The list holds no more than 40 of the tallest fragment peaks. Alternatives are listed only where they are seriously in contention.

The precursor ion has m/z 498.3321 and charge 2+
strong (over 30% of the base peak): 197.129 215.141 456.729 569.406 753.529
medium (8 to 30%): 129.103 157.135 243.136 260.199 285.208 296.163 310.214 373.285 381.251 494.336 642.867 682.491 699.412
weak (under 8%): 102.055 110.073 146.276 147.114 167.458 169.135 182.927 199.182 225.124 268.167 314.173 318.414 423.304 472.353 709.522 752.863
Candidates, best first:
  ELALPVILK (confidence 0.99)
Mods: none | Chemical formula: C48H86N10O12 | Calculated mass: 994.6427 Da | Precursor mass error: +7.0 ppm | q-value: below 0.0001 | Observed mass: 994.650 Da | Residues the ladder does not order: E1-L2
Peak assignments: 569.406 y5 | 215.141 a2 | 753.529 y7 | 197.129 PV internal | 310.214 LPV internal | 682.491 y6 | 373.285 y3 | 243.136 b2 | 129.103 y1-H2O | 296.163 b3-H2O | 285.208 y5^2 | 260.199 y2 | 381.251 ALPV internal | 147.114 y1 | 102.055 a1 | 225.124 b2-H2O | 472.353 y4 | 169.135 PV-CO internal | 314.173 b3

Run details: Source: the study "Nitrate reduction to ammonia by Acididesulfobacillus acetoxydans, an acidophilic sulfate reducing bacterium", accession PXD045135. The specimen is from Acididesulfobacillus acetoxydans. For digestion, trypsin was used. The fragmentation method was HCD, and the measurements were made on Orbitrap Exploris 480.